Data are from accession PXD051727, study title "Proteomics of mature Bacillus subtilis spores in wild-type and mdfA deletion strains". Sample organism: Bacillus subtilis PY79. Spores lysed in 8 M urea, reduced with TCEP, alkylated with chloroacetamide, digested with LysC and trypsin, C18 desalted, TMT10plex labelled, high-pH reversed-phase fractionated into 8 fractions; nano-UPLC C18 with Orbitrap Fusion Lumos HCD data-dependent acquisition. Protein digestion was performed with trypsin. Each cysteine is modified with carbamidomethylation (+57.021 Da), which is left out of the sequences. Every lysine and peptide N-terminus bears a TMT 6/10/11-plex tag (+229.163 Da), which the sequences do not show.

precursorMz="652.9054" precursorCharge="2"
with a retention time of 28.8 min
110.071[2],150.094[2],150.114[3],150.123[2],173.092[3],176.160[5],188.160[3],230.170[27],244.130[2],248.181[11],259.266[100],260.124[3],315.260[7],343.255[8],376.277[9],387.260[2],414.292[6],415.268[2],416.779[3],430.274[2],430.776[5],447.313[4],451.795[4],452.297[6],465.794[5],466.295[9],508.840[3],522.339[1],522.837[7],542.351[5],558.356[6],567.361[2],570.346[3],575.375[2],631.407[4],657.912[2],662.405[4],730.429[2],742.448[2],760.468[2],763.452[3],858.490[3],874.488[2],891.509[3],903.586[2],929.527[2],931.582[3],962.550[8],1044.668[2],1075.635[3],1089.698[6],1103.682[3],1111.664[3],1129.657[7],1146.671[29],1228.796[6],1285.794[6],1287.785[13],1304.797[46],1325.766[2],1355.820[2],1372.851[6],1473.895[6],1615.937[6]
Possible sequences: {"LAQTSQAK": "90%"}
Mods: only the fixed ones
Formula: C51[13C]8H103N13[15N]2O17
Calculated monoisotopic mass: 1303.7865 Da
Error: +7.4 ppm
Explained intensity: 31%
Backbone bonds with an ion: 7 of 7
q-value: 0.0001
Observed mass: 1303.796 Da
Residues the ladder does not order: none
Fragment matches: whole tag (230.170), a1 (315.260), b1 (343.255), y1 (376.277), b2 (414.292), y2 (447.313), b3 (542.351), y3 (575.375), y4 (662.405), b5 (730.429), y5 (763.452), b6 (858.490), y6-NH3 (874.488), y6 (891.509), b7 (929.527), y7 (962.550), p (1304.797)